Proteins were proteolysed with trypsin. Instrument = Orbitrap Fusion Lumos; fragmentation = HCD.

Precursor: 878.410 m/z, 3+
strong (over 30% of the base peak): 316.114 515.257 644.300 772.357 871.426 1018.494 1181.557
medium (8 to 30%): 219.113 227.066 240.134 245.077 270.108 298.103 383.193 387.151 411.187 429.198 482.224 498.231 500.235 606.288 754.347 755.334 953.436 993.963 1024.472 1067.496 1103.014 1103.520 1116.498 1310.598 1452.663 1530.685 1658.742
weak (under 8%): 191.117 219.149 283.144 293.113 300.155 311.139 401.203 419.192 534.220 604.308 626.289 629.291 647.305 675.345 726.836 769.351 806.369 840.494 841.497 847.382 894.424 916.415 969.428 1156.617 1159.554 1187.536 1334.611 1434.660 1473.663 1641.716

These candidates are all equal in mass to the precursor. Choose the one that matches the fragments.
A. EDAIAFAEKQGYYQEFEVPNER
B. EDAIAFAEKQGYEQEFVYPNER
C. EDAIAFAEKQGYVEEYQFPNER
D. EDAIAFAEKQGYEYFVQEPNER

D, i.e. EDAIAFAEKQGYEYFVQEPNER.

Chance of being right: 99%
Ions assigned: 772.357 y6 | 515.257 y4 | 871.426 y7 | 316.114 b3 | 1018.494 y8 | 644.300 y5 | 1181.557 y9 | 245.077 b2 | 1530.685 y12 | 1103.520 y18^2+i | 298.103 b3-H2O | 1310.598 y10 | 755.334 y6-NH3 | 498.231 y4-NH3 | 411.187 b4-H2O | 1103.014 y18^2 | 1067.496 y17^2 | 1452.663 b13 | 1658.742 y13 | 754.347 y6-H2O | 482.224 b5-H2O | 429.198 b4 | 500.235 b5 | 993.963 y16^2 | 219.113 int AF | 227.066 b2-H2O | 401.203 a4 | 283.144 int YF-CO | 1473.663 y11 | 311.139 int YF | 1641.716 y13-NH3 | 626.289 y5-H2O | 293.113 int YE | 726.836 b13^2 | 1159.554 y19^2 | 191.117 int AF-CO | 847.382 b8 | 1434.660 b13-H2O | 647.305 b6 | 300.155 int DAI | 419.192 int AFAE | 629.291 b6-H2O